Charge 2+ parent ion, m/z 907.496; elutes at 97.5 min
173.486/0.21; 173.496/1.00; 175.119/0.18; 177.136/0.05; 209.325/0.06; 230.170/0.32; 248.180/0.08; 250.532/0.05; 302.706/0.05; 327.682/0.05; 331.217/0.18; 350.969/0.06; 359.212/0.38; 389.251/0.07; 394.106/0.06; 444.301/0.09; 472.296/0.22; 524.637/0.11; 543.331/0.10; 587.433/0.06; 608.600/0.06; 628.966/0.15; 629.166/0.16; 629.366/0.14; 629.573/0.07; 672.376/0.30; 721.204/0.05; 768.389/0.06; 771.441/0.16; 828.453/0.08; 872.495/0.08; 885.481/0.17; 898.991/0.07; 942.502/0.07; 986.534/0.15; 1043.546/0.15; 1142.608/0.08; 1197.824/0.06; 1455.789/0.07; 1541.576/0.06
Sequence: [TMT6plex]-EIAEVTGGPVNETLR (confidence 99%)
Formula: C75[13C]4H133N20[15N]O27
Calculated monoisotopic mass: 1812.9784 Da
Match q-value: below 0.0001
Order taken from the database: P9-E12, T13-L14
Ion assignments: 175.119 = y1, 230.170 = whole tag, 331.217 = a1, 359.212 = b1, 389.251 = y3, 444.301 = a2, 472.296 = b2, 543.331 = b3, 672.376 = b4, 771.441 = b5, 828.453 = y7, 872.495 = b6, 885.481 = y8, 898.991 = precursor-NH3²⁺, 942.502 = y9, 986.534 = b8, 1043.546 = y10, 1142.608 = y11, 1455.789 = y14

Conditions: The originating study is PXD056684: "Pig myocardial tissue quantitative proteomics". The sample originates from Sus scrofa domesticus. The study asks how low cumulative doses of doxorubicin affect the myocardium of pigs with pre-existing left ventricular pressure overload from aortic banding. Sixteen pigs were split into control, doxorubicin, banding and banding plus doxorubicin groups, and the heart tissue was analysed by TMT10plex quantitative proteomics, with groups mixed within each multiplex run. Conditions of this sample: strain: Large White; material: myocardial tissue. The protein sample was treated with trypsin for digestion. MS/MS on Orbitrap Fusion, fragmentation by HCD.